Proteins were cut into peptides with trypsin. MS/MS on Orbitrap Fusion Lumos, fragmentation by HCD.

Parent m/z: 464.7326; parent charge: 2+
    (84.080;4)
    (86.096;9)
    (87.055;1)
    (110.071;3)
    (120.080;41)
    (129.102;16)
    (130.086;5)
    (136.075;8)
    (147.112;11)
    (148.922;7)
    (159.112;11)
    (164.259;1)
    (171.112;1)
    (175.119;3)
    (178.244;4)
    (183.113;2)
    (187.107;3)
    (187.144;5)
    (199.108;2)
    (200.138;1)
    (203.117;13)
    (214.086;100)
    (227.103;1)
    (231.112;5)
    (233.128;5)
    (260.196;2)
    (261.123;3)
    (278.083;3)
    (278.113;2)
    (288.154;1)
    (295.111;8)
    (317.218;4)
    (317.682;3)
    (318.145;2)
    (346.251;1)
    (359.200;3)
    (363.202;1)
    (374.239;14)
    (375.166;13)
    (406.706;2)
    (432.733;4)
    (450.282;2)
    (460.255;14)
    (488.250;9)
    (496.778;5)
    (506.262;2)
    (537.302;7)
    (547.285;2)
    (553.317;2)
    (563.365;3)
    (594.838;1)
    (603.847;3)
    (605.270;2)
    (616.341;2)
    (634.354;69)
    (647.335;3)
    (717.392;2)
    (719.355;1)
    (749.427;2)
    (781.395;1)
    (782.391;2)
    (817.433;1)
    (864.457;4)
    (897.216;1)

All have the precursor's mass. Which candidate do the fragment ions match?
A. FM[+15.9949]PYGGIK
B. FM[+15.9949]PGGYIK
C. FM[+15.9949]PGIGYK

A; FM[+15.9949]PYGGIK.

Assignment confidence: confident
Peak identities: 634.35 -> y6, 120.08 -> imm F, 129.10 -> y1-H2O, 374.24 -> y4, 375.17 -> int PYGG, 147.11 -> y1, 488.25 -> int PYGGI, 86.10 -> imm L/I, 136.08 -> imm Y, 295.11 -> b2, 537.30 -> y5, 231.11 -> b2-CH4SO, 130.09 -> y1-NH3, 84.08 -> imm K-NH3, 432.73 -> precursor-CH4SO^2, 317.22 -> y3, 317.68 -> y6^2, 717.39 -> y7-CH4SO, 260.20 -> y2, 318.15 -> int PYG, 278.11 -> int YGG, 605.27 -> b6-CH4SO, 781.40 -> y7